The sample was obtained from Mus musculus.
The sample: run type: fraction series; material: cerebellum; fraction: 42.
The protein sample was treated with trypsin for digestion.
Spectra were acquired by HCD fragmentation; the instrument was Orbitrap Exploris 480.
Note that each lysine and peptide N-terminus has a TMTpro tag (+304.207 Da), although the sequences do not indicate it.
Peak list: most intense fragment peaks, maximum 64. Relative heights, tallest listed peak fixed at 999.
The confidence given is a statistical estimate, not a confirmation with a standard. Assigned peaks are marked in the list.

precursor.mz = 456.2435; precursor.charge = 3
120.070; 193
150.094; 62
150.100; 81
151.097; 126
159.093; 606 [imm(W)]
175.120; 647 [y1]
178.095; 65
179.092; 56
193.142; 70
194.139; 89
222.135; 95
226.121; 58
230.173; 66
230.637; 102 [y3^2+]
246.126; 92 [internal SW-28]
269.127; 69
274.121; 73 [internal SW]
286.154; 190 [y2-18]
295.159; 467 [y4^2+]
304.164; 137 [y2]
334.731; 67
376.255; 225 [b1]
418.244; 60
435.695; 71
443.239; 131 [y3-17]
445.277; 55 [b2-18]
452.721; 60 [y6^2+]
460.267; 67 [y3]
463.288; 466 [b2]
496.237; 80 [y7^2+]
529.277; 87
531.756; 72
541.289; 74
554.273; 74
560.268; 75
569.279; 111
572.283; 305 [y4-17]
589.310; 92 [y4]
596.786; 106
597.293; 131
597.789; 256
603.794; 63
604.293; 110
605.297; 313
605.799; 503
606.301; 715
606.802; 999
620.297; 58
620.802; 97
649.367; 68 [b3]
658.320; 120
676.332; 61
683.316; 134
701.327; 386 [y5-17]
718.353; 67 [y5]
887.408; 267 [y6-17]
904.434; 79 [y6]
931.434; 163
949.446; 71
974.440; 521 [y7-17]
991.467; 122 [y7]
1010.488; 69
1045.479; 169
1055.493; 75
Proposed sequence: ASWEERER, probability 99%
PTMs: only the fixed ones
Formula: C52[13C]7H92N16[15N]2O19
Precursor mass error: +9.1 ppm
Explained intensity: 47%
Taxon: Mus musculus
Observed mass: 1365.709 Da